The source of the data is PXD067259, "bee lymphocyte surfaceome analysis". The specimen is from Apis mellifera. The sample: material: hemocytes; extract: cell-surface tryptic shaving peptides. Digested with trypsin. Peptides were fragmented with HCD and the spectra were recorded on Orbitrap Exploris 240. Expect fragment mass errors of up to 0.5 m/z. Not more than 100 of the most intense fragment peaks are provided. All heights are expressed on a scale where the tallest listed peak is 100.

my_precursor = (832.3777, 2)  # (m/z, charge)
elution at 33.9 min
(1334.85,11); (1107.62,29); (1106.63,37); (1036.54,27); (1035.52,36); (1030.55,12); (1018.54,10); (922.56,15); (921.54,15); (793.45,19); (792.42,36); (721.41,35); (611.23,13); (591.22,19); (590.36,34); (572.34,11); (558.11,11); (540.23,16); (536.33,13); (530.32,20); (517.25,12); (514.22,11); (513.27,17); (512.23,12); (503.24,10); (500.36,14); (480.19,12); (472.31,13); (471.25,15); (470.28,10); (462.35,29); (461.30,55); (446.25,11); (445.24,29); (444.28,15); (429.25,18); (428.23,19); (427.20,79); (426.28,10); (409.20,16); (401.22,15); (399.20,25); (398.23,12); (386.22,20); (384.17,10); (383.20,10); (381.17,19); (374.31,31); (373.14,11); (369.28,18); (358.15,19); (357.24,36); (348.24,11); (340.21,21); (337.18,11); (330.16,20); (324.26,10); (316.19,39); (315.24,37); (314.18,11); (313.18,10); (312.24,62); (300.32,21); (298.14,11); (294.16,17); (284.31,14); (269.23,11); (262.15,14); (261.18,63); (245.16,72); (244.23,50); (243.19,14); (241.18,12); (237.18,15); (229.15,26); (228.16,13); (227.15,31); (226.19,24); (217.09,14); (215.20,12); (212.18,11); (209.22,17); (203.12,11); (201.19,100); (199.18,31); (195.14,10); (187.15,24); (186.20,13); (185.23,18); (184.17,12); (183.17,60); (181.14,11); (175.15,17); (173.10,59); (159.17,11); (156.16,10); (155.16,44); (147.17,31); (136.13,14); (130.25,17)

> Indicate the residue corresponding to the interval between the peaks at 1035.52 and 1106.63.
Measured gap 71.11 versus residue mass 71.04: a match to alanine (A).

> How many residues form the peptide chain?
15 residues.

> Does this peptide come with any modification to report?
The answer is no.

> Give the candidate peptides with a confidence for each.
- EAEDLANEAMESLNK 0.99

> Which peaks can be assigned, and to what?
- 147.17: y1
- 173.10: a2
- 183.17: b2-H2O
- 201.19: b2
- 243.19: y2-H2O
- 244.23: y2-NH3
- 261.18: y2
- 312.24: b3-H2O
- 330.16: b3
- 357.24: y3-NH3
- 374.31: y3
- 427.20: b4-H2O
- 428.23: b4-H2O iso1
- 444.28: y4-NH3
- 445.24: b4
- 446.25: b4 iso1
- 461.30: y4
- 530.32: a5
- 540.23: b5-H2O
- 572.34: y5-H2O
- 590.36: y5
- 611.23: b6-H2O
- 721.41: y6
- 792.42: y7
- 793.45: y7 iso1
- 921.54: y8
- 1018.54: y9-NH3
- 1035.52: y9
- 1036.54: y9 iso1
- 1106.63: y10
- 1107.62: y10 iso1

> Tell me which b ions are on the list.
b2, b3 and b4.

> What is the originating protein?
MICOS complex subunit MIC60 (408548, A0A7M7LQI1), residues 290 to 304.

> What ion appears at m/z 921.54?
For m/z 921.54, the assignment is y8: the last 8 residues (EAMESLNK), charge 1+.

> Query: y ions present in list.
y1, y2, y3, y4, y5, y6, y7, y8, y9 and y10.